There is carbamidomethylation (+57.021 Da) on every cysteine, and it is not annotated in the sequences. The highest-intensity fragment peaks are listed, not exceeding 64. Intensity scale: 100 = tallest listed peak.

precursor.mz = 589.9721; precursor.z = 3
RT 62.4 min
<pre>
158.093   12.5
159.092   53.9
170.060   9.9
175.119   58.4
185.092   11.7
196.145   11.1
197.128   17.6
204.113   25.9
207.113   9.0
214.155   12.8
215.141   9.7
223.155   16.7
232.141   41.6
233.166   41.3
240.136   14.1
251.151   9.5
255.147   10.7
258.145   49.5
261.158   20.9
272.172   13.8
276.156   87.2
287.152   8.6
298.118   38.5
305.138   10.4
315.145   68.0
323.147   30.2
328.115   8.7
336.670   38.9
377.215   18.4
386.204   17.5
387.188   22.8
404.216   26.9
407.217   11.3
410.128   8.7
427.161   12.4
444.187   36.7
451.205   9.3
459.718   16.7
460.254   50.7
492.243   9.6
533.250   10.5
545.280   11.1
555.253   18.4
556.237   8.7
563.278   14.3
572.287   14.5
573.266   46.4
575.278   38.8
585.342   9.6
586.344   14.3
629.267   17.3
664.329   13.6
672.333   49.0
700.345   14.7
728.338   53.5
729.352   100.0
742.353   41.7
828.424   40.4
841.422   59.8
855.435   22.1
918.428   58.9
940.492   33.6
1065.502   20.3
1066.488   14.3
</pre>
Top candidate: YAAEHGVIVVGPDTSPR
ID confidence: 99%
Monoisotopic mass: 1766.8951 Da
Mass error: -0.4 ppm
Backbone bonds with an ion: 10 of 16
Source protein: S-formylglutathione hydrolase (A0A8R2AJN6)
Position in protein: 73-89
Taxon: Bombyx mori
Observed mass: 1766.894 Da
Order not fixed by the main ion series: Y1-G6, T14-S15
Fragment ions: 158.093 [y1-NH3+], 175.119 [y1+], 207.113 [a2+], 255.147 [y2-NH3+], 272.172 [y2+], 336.670 [y6++], 460.254 [y4+], 575.278 [y5+], 629.267 [b6+], 672.333 [y6+], 700.345 [a7+], 728.338 [b7+], 729.352 [y7+], 828.424 [y8+], 841.422 [b8+], 940.492 [b9+]

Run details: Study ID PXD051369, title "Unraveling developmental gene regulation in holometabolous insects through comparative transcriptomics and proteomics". The specimen is from Bombyx mori. The sample: material: whole animal; time: egg, freshly laid (white); stage: egg. Digestion enzyme: trypsin. Acquisition details: instrument Orbitrap Exploris 480, fragmentation HCD.